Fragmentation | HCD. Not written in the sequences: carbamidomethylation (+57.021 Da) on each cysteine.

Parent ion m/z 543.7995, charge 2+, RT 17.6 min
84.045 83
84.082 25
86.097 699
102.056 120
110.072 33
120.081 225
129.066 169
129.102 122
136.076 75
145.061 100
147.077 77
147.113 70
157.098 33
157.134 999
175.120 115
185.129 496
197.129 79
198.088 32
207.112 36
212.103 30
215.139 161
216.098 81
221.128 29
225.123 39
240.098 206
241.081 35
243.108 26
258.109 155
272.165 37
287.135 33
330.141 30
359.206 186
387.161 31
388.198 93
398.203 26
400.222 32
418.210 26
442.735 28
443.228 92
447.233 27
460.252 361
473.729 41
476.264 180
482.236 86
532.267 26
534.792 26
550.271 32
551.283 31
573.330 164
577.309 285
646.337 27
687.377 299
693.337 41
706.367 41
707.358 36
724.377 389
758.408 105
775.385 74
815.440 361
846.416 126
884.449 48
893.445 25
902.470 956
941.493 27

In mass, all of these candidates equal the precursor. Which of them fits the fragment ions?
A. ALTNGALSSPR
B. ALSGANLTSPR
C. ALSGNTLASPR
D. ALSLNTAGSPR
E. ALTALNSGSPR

B, i.e. ALSGANLTSPR.

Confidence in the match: almost certain, 99%
Matched peaks: immonium L/I at 86.097, internal GA at 129.066, internal SG at 145.061, a2 at 157.134, y1 at 175.120, b2 at 185.129, internal LT-18 at 197.129, internal SGA-18 at 198.088, internal LT at 215.139, internal SGA at 216.098, internal GAN at 243.108, b3 at 272.165, internal SGAN at 330.141, y3 at 359.206, b5 at 400.222, y9-18(2+) at 442.735, y4-17 at 443.228, y4 at 460.252, parent-18(2+) at 534.792, y5 at 573.330, y6 at 687.377, y7 at 758.408, b9 at 815.440, y9-18 at 884.449, y9 at 902.470